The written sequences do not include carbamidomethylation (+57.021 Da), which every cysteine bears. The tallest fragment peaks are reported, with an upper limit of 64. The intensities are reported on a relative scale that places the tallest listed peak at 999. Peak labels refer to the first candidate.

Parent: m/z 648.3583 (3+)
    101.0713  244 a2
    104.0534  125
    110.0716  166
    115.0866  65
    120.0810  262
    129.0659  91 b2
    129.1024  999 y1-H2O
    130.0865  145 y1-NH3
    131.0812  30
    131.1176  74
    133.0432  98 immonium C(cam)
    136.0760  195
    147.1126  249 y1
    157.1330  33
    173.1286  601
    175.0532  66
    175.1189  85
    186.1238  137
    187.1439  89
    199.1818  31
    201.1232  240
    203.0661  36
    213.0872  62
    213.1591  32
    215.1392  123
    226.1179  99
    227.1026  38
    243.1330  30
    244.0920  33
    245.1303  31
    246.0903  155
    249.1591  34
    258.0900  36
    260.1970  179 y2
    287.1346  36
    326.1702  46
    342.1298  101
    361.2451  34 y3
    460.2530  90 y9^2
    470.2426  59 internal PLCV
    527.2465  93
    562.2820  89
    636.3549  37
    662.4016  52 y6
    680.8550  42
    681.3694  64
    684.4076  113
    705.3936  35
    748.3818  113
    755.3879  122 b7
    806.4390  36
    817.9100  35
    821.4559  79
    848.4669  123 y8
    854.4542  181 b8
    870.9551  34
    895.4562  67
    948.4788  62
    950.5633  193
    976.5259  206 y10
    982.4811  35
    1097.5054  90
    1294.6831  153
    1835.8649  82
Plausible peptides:
#1 GAQKPLCVIGAGETTVTIK - confident
Mods: only the fixed ones
Formula: C84H147N23O27S
Calculated mass: 1942.0557 Da
Mass error: -1.4 ppm
Explained intensity: 39%
Bond coverage: 10 of 18
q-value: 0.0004
Protein: Glycerate kinase (NEMVEDRAFT_v1g188893, A7SEK0)
Observed mass: 1942.053 Da
Residues whose order the peaks leave open: G1-A2, Q3-C7, G12-E13, T14-V16

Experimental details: The sample material stems from Nematostella vectensis. The sample was digested using trypsin. Mass spectrometer: Q Exactive. Processing: isotope clusters collapsed and converted to charge 1; other peaks left as measured.